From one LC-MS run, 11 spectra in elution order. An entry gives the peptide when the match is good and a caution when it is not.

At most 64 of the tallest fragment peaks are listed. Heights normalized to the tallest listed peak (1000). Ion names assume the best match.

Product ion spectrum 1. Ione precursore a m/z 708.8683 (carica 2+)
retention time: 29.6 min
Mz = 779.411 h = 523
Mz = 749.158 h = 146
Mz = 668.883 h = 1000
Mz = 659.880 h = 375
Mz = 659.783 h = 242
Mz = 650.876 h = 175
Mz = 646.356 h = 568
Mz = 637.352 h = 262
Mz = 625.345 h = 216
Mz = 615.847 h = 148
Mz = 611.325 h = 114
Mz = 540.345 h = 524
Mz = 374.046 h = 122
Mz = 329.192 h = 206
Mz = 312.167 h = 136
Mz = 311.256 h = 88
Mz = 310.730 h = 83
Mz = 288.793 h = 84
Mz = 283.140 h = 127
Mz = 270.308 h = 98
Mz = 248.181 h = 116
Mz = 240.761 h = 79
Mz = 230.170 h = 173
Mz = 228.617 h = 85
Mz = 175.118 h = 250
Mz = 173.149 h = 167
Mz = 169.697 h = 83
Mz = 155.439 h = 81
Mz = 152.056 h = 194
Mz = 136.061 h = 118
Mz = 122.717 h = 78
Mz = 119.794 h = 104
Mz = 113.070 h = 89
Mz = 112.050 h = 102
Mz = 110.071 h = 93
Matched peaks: no ion series assigned
Best match: no confident match

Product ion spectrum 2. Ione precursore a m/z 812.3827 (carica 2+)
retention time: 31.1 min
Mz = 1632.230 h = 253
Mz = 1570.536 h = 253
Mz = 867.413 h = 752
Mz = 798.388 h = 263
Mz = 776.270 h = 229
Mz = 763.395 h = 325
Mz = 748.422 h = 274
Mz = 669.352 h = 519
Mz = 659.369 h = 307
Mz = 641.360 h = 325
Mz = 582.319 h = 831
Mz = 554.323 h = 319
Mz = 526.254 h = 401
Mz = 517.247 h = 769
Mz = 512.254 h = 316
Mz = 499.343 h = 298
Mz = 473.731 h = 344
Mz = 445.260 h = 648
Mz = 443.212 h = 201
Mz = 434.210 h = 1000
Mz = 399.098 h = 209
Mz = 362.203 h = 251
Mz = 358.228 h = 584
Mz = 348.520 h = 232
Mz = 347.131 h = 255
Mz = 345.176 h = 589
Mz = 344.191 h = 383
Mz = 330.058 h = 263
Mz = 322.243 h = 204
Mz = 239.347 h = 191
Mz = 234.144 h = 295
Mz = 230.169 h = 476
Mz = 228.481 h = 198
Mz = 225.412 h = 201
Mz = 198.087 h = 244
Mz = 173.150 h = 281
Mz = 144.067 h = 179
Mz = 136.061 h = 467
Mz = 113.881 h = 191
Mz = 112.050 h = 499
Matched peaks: no ion series assigned
Best match: unknown

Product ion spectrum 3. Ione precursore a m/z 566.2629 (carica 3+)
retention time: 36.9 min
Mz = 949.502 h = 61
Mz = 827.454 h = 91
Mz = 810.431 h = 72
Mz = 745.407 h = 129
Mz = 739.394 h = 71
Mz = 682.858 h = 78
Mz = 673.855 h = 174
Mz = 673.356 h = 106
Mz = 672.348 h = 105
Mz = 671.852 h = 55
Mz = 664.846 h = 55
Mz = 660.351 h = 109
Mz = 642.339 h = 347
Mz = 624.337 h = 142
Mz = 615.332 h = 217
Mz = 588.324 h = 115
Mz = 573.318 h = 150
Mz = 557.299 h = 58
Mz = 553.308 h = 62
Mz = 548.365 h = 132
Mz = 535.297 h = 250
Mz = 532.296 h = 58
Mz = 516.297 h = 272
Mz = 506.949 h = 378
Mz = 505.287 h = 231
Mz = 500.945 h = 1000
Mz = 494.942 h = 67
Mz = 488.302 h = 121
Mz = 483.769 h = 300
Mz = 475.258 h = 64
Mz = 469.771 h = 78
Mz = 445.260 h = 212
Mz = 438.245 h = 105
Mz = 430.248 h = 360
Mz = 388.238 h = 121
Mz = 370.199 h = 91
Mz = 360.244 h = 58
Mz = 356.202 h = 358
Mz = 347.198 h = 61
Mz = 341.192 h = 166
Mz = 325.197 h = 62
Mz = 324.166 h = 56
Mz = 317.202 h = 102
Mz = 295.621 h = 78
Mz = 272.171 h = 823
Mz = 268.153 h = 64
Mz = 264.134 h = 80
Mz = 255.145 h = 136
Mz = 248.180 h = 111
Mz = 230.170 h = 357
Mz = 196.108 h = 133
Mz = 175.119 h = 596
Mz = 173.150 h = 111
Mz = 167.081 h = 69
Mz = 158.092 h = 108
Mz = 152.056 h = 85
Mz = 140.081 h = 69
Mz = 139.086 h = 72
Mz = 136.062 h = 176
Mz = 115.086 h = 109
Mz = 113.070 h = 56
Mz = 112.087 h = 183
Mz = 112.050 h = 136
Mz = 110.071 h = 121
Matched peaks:
175.119 → y1 +R
272.171 → y2 +P
317.202 → b1 +(+229.16)-S
388.238 → b2 +A
445.260 → b3 +G
516.297 → b4 +A
573.318 → b5 +G
158.092 → y1-NH3
255.145 → y2-NH3
341.192 → y3-H3PO4
438.245 → y4-H3PO4
535.297 → y5-H3PO4
268.153 → y5-H3PO4^2
430.248 → y8-H3PO4^2
642.339 → b6-H3PO4
739.394 → b7-H3PO4
810.431 → b8-H3PO4
483.769 → b9-H3PO4^2
532.296 → b10-H3PO4^2
360.244 → a2
488.302 → a4
325.197 → PAR internal
112.087 → imm(R-NH3)
230.170 → intact tag
Best match: (+229.16)-SAGAGS(+79.97)PARPPS(+79.97)PR, firm

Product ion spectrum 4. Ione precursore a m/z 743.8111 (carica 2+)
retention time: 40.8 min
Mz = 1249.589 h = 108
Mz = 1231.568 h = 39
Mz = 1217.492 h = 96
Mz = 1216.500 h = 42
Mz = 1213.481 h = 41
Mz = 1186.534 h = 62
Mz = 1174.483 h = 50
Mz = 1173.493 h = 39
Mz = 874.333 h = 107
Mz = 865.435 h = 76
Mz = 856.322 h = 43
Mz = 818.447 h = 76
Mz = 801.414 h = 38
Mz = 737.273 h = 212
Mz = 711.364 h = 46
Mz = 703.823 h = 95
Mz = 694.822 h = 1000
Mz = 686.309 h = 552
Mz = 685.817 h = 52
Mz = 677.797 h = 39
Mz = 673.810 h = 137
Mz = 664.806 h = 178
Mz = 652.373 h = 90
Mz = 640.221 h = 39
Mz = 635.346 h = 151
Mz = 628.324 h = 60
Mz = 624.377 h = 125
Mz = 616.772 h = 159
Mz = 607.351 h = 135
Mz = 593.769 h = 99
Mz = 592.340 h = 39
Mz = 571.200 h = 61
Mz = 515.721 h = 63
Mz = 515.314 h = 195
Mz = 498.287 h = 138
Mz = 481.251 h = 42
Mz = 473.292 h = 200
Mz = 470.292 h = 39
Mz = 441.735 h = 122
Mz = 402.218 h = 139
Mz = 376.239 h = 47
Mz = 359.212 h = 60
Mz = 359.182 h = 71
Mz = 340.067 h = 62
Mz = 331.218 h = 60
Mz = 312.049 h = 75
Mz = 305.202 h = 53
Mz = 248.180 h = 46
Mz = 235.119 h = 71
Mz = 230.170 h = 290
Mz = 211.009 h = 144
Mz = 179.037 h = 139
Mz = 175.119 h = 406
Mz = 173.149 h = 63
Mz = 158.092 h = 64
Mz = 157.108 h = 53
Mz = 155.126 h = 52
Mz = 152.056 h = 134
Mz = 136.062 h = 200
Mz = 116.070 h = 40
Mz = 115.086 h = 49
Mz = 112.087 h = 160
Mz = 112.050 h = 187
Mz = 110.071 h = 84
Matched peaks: no ion series assigned
Best match: unidentified

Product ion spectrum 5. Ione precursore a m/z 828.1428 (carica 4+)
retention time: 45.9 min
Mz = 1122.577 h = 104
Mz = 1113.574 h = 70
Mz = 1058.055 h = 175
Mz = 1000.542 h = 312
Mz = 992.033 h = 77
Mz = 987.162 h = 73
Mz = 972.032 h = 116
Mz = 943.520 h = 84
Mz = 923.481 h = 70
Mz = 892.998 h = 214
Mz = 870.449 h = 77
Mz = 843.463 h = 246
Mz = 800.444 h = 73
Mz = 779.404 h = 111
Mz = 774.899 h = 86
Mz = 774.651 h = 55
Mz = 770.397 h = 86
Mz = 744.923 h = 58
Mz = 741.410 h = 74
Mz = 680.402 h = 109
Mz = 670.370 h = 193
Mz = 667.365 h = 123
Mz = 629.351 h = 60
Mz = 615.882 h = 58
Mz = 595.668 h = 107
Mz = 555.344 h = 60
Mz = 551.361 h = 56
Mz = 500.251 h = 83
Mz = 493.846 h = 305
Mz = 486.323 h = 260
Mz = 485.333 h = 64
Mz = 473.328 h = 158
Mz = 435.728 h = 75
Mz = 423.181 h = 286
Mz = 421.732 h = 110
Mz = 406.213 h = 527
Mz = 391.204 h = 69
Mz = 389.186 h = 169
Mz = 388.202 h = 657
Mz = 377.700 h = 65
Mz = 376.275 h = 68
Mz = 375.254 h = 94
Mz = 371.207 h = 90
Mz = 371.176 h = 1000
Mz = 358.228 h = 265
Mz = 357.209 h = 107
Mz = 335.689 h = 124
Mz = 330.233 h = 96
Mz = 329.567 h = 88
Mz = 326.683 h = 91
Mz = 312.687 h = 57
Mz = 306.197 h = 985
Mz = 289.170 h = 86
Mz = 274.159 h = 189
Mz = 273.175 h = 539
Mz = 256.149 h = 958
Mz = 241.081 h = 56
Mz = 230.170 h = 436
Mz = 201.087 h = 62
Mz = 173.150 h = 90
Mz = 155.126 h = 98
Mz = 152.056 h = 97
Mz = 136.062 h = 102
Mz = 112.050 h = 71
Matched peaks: no ion series assigned
Best match: no peptide assigned

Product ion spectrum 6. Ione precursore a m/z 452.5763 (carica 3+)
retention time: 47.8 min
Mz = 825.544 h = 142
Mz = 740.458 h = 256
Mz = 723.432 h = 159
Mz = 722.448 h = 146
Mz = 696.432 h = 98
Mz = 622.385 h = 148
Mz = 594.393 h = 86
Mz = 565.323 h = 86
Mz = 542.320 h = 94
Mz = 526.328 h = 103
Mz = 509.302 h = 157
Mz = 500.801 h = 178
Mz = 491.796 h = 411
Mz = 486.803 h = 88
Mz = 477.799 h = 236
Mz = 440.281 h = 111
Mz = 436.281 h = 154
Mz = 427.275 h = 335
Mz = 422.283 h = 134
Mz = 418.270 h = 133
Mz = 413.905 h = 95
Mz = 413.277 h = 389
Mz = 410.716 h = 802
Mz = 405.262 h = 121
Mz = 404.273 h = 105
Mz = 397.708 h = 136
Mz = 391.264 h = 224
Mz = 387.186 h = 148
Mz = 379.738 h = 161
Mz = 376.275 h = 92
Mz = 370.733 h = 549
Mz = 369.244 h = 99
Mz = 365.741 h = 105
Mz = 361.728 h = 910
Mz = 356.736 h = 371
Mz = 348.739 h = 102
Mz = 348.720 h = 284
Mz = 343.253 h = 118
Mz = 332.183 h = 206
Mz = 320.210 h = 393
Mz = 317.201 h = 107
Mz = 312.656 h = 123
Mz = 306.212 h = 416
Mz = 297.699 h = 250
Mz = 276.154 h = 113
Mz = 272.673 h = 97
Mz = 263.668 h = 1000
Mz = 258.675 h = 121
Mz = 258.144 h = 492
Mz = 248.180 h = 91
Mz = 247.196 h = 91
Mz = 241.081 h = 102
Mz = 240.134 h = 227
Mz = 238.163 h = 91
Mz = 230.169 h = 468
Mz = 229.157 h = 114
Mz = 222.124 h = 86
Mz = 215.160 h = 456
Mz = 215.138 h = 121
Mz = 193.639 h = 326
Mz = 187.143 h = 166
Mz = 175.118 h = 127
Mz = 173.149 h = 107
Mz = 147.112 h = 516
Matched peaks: no ion series assigned
Best match: no confident match

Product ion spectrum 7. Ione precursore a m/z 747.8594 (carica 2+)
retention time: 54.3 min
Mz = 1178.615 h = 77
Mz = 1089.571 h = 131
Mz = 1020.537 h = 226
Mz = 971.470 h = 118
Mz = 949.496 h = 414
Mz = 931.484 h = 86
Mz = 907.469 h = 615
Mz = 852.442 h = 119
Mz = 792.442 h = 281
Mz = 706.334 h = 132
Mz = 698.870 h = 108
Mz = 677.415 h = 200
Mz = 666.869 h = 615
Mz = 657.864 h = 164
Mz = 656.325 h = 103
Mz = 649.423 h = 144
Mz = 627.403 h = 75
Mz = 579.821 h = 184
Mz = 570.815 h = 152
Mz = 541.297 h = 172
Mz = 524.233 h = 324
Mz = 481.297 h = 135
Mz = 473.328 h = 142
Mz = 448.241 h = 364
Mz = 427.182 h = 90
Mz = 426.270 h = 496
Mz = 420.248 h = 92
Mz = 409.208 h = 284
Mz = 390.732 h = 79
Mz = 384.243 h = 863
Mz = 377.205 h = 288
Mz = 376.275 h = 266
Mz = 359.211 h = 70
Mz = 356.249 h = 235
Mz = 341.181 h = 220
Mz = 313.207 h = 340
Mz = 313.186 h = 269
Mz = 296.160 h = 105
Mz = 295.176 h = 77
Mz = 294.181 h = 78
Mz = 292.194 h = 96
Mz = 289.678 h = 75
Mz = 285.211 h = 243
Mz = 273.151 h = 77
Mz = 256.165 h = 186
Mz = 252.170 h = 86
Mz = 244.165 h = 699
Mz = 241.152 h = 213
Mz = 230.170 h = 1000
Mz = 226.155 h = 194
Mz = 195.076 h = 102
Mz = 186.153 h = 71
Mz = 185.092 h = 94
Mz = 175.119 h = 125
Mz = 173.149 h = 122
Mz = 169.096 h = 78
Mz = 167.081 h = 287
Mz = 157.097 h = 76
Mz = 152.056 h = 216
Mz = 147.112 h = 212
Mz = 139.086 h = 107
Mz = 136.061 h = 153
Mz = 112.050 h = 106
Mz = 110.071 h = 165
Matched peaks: no ion series assigned
Best match: unknown

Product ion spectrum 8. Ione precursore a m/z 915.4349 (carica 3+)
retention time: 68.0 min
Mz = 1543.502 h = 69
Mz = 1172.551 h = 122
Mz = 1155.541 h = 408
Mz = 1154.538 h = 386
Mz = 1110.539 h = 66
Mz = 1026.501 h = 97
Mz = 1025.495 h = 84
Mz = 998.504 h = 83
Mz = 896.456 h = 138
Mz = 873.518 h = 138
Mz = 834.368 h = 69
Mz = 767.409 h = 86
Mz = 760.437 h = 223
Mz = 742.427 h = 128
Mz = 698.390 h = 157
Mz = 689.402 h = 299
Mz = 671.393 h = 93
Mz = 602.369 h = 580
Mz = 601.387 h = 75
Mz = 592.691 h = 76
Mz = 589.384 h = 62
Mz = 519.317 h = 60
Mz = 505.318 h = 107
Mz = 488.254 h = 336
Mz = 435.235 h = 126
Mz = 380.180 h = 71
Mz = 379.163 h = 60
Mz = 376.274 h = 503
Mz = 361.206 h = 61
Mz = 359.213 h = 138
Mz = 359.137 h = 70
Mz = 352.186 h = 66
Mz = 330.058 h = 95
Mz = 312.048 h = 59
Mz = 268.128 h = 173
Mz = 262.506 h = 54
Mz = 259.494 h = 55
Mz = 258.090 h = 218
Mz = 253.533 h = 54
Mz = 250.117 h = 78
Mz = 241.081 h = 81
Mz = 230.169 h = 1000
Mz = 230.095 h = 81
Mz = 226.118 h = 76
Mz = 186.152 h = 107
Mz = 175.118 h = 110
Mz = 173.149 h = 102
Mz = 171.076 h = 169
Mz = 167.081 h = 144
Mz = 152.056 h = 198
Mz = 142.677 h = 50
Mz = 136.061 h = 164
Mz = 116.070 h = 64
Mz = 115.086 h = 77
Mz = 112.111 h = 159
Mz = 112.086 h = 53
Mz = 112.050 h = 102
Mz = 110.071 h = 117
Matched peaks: no ion series assigned
Best match: not identified

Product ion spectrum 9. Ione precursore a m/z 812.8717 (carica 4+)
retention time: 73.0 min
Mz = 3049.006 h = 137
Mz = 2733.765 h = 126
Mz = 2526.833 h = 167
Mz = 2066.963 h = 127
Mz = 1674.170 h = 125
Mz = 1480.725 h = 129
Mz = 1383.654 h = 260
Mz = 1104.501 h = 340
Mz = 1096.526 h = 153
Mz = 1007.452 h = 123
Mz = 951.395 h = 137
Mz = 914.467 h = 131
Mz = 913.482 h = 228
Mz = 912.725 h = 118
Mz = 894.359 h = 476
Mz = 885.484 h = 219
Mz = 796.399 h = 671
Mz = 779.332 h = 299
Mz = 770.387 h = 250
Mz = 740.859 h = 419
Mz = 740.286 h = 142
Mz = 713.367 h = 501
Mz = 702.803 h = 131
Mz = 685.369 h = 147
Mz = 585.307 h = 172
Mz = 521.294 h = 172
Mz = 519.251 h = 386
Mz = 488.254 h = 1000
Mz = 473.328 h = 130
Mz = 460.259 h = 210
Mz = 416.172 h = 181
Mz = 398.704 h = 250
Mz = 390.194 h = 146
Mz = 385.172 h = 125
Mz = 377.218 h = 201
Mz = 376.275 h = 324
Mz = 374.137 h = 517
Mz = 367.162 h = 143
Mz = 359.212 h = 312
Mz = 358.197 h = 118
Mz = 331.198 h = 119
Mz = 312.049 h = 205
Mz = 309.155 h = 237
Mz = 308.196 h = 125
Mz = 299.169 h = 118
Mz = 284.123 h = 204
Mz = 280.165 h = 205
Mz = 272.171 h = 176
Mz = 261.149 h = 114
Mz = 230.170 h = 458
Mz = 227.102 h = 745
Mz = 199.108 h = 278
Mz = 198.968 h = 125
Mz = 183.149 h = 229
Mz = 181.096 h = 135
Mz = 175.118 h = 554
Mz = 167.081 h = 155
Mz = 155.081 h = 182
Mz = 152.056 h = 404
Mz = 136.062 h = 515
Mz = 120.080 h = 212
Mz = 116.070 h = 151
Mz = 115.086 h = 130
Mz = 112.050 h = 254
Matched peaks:
175.118 → y1 +R
519.251 → y4 +SQE
779.332 → y6 +ME
894.359 → y7 +D
1007.452 → y8 +I
1104.501 → y9 +P
359.212 → b1 +(+229.16)-E
488.254 → b2 +E
585.307 → b3 +P
713.367 → b4 +Q
913.482 → b6 +TV
1383.654 → b10
740.859 → y13-H3PO4^2
796.399 → b5-H2O
460.259 → a2
685.369 → a4
885.484 → a6
284.123 → PGE internal
308.196 → PPL internal
374.137 → PEM(+15.99) internal
385.172 → PGET internal
230.170 → intact tag
Best match: (+229.16)-EEPQTVPEM(+15.99)PGETPPLS(+79.97)PIDMESQER, good

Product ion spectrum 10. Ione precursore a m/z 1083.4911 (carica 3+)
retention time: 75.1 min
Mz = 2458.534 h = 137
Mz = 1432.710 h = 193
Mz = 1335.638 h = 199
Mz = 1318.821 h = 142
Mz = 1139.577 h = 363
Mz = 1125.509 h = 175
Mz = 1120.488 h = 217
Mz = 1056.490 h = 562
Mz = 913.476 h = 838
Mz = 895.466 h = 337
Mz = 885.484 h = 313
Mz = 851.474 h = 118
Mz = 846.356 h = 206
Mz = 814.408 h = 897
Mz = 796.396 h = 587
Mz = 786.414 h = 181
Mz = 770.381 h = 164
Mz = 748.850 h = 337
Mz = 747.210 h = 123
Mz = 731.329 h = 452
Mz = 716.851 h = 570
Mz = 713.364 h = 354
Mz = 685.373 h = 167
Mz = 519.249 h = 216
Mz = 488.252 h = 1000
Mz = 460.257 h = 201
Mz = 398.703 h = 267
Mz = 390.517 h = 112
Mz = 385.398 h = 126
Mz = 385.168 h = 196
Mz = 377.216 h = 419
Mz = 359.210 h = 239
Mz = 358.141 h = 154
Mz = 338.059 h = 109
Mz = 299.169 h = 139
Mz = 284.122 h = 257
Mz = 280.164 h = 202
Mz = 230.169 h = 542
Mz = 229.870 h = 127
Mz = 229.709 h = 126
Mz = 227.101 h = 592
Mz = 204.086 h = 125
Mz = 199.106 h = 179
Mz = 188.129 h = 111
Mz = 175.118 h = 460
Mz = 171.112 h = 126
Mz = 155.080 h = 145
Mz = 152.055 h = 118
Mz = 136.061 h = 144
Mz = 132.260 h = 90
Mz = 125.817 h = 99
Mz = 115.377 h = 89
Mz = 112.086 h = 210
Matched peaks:
175.118 → y1 +R
519.249 → y4 +SQE
1120.488 → y9
359.210 → b1 +(+229.16)-E
488.252 → b2 +E
713.364 → b4 +PQ
814.408 → b5 +T
913.476 → b6 +V
1139.577 → b8 +PE
731.329 → y6-CH4SO
846.356 → y7-CH4SO
1056.490 → y9-CH4SO
748.850 → y13-H3PO4^2
796.396 → b5-H2O
895.466 → b6-H2O
460.257 → a2
786.414 → a5
885.484 → a6
155.080 → PG internal
171.112 → TP-CO internal
199.106 → TP internal
227.101 → EP internal
284.122 → PGE internal
358.141 → PEM internal
385.168 → PGET internal
112.086 → imm(R-NH3)
230.169 → intact tag
Best match: (+229.16)-EEPQTVPEMPGETPPLS(+79.97)PIDM(+15.99)ESQER, good

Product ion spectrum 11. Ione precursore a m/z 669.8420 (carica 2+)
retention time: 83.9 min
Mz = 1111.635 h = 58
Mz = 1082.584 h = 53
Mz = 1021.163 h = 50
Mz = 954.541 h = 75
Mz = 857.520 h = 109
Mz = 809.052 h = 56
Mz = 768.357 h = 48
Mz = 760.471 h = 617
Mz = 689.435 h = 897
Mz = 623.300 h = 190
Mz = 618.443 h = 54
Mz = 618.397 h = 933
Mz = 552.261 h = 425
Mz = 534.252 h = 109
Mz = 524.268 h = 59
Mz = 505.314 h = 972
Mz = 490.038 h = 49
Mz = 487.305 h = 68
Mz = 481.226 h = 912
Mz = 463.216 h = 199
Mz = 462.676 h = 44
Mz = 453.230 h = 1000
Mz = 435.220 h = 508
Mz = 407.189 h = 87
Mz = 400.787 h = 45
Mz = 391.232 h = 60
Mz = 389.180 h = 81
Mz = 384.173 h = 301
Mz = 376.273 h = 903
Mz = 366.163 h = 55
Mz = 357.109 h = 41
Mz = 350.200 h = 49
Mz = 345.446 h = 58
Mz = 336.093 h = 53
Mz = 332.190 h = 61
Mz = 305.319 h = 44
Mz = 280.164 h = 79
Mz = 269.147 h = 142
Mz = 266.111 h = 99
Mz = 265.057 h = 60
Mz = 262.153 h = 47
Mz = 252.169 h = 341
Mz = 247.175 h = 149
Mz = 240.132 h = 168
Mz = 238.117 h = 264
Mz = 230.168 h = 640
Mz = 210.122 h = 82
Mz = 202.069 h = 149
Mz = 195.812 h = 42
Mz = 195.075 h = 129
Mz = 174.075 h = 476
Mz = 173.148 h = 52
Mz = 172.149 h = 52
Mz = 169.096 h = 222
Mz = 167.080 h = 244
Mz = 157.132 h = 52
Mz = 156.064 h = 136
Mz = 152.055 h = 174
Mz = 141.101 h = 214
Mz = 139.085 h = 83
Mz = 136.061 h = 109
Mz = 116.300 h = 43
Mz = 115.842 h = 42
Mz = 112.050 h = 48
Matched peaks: no ion series assigned
Best match: no peptide assigned

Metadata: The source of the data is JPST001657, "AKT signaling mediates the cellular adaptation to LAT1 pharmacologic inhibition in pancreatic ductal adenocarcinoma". Organism: Homo sapiens. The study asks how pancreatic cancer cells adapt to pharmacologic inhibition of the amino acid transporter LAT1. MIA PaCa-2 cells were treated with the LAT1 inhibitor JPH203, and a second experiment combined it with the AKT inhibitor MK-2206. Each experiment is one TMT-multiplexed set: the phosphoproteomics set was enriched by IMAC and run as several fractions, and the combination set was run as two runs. Cell lysates digested, labelled with tandem mass tags, phosphopeptides enriched by immobilized metal affinity chromatography (stepwise elution fractions); LC-MS/MS on a Q Exactive with MS2-based TMT quantitation. Enzyme used for proteolysis: trypsin. Analysis was carried out on Q Exactive.